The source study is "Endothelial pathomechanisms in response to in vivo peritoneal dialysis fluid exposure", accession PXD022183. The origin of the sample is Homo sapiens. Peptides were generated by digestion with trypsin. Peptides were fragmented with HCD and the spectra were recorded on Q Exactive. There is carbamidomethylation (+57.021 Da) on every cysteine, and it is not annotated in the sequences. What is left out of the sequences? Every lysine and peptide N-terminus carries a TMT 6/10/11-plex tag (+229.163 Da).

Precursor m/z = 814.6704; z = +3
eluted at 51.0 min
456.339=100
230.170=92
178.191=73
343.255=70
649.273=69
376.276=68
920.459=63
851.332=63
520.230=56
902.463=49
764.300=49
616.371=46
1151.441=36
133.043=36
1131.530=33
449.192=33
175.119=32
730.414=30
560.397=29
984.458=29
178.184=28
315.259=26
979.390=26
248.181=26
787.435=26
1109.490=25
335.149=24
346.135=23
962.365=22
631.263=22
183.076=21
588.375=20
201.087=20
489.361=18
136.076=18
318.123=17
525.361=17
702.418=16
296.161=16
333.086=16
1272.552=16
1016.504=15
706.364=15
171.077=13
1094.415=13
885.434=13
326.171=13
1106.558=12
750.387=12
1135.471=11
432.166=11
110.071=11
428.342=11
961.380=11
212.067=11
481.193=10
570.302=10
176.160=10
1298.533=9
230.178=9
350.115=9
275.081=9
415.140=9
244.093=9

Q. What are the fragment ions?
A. 175.119 -> y_1+ +R, 335.149 -> y_2+ +C, 449.192 -> y_3+ +N, 520.230 -> y_4+ +A, 649.273 -> y_5+ +E, 764.300 -> y_6+ +D, 851.332 -> y_7+ +S, 979.390 -> y_8+ +Q, 1094.415 -> y_9+ +D, 1151.441 -> y_10+ +G, 343.255 -> b_1+ +L, 456.339 -> b_2+ +L, 616.371 -> b_3+ +C, 730.414 -> b_4+ +N, 787.435 -> b_5+ +G, 902.463 -> b_6+ +D, 1016.504 -> b_7+ +N, 1131.530 -> b_8+ +D, 318.123 -> y_2-NH3+, 432.166 -> y_3-NH3+, 631.263 -> y_5-H2O+, 961.380 -> y_8-H2O+, 962.365 -> y_8-NH3+, 481.193 -> y_8-H2O++, 885.434 -> b_6-NH3+, 315.259 -> a_1+, 428.342 -> a_2+, 588.375 -> a_3+, 702.418 -> a_4+, 183.076 -> int EA-H2O, 201.087 -> int EA, 244.093 -> int DQ, 275.081 -> int CN, 333.086 -> int DCG, 133.043 -> imm C(cam), 230.170 -> whole tag

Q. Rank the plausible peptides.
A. LLCNGDNDCGDQSDEANCR
Confidence: confident, 99%

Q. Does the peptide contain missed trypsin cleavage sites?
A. No site was missed.